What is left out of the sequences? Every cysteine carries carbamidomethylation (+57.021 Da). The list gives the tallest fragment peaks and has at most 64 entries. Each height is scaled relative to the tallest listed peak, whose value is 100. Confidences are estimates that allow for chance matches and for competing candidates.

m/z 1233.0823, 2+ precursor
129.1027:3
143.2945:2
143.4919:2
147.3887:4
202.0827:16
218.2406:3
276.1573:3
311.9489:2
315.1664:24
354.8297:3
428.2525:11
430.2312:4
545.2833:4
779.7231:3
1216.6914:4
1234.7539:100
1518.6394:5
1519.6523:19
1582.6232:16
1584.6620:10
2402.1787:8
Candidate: SNIILDVKPWDDETDM[+15.9949]VAMEK
Estimated confidence: 50%
Next best: SNIILDVKPWDDETDMVAM[+15.9949]EK, probability 40%
Organism: Trichoplusia ni
Labelled peaks (top candidate):
129.1027:3 y1-H2O
143.2945:2 ?
143.4919:2 ?
147.3887:4 ?
202.0827:16 b2
218.2406:3 ?
276.1573:3 y2
311.9489:2 ?
315.1664:24 b3
354.8297:3 ?
428.2525:11 b4
430.2312:4 ?
545.2833:4 ?
779.7231:3 ?
1216.6914:4 ?
1234.7539:100 ?
1518.6394:5 y13-CH4SO
1519.6523:19 ?
1582.6232:16 y13
1584.6620:10 ?
2402.1787:8 ?

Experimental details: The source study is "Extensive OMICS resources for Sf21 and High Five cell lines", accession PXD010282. The study covers Spodoptera frugiperda and Trichoplusia ni. Sample details: strain: High Five; material: cells; extract: tryptic peptides, high pH reversed-phase prefractionated; method: MaxQuant Andromeda peak list, HCD FTMS. Proteolysis: trypsin. Processing: isotope clusters collapsed and converted to charge 1; other peaks left as measured.